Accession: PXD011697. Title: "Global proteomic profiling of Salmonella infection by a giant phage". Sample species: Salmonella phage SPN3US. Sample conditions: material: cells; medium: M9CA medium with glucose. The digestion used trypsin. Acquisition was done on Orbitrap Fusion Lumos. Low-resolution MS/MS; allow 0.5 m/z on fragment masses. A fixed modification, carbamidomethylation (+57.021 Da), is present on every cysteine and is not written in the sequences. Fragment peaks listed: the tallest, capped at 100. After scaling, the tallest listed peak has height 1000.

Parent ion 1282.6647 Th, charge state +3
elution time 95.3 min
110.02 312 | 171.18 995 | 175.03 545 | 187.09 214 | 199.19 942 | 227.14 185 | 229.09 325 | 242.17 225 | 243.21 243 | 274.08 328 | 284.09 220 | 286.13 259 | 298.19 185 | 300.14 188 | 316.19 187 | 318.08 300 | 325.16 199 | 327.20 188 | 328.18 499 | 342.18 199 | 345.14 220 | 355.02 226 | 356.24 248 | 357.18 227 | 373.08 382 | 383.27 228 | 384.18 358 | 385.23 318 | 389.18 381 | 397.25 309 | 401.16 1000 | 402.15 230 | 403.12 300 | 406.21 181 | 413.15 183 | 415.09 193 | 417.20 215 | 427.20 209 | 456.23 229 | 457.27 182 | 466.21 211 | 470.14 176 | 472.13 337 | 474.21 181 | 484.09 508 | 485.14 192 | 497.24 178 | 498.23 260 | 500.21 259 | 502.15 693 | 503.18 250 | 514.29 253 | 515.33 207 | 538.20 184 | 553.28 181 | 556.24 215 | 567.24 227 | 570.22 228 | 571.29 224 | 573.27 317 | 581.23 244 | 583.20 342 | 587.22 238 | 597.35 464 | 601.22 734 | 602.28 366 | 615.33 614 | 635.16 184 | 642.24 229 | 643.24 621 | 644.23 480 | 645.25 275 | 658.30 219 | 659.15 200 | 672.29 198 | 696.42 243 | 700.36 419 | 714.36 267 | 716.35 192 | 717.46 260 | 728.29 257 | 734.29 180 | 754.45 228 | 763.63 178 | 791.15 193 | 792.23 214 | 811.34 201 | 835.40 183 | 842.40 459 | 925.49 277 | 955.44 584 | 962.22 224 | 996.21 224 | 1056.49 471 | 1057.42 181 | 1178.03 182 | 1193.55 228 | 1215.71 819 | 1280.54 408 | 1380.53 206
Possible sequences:
1) VVESGEVFDVFAHPQHAFTQQLVSHTLNLTLPER [99%]
Calculated monoisotopic mass: 3844.9537 Da; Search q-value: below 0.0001; Neutral mass: 3844.972 Da; Order taken from the database: F8-H13, P14-Q21, L22-V23, P32-E33
Fragment assignments:
110.02  immonium H
171.18  a2
175.03  y1
199.19  b2
286.13  y2-18
300.14  a3
328.18  b3
401.16  y3
402.15  y3 13C
415.09  b4
472.13  b5
497.24  y4-17
514.29  y4
583.20  b6-18
601.22  b6
602.28  b6 13C
615.33  y5
672.29  a7
700.36  b7
728.29  y6
842.40  y7
925.49  b17^2 or y16^2
955.44  y8
1056.49  y9
1057.42  y9 13C
1178.03  b21^2
1193.55  y10
1215.71  y21^2
1280.54  y11